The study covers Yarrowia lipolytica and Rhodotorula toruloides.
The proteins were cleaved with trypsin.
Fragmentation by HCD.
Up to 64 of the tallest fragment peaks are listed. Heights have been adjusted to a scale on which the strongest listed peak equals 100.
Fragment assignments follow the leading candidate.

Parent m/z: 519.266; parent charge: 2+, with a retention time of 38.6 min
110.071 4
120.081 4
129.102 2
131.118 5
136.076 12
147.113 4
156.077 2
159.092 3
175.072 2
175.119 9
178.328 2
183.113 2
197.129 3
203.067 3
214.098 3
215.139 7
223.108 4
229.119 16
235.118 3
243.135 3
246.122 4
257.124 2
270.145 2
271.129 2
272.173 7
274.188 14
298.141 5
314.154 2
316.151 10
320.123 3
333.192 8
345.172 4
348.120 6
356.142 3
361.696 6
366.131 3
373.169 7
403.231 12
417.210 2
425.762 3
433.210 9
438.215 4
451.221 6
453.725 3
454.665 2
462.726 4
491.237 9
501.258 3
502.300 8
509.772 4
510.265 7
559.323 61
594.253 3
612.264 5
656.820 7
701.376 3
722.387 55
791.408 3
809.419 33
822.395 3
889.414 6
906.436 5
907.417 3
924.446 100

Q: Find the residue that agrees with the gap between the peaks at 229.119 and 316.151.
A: The distance between the peaks is 87.032, which fits the residue mass of serine (S), 87.032.

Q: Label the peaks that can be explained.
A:
175.12,y1 +R
274.19,y2 +V
403.23,y3 +E
502.30,y4 +V
559.32,y5 +G
722.39,y6 +Y
361.70,y6(2+)
809.42,y7 +S
924.45,y8 +D
462.73,y8(2+)
229.12,b2 +LD
316.15,b3 +S
791.41,y7-H2O
906.44,y8-H2O
907.42,y8-NH3
453.73,y8-H2O(2+)
298.14,b3-H2O
510.27,precursor-H2O(2+)
175.07,int. DS-CO
203.07,int. DS
348.12,int. DSY-H2O
366.13,int. DSY
136.08,immonium Y

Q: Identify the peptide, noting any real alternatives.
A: LDSYGVEVR (prob. 99%)

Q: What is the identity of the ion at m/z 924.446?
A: The m/z 924.446 peak is y8, meaning the last 8 residues (DSYGVEVR), charge 1+.

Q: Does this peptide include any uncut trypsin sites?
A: Zero missed sites.

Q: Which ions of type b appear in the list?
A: b2 and b3.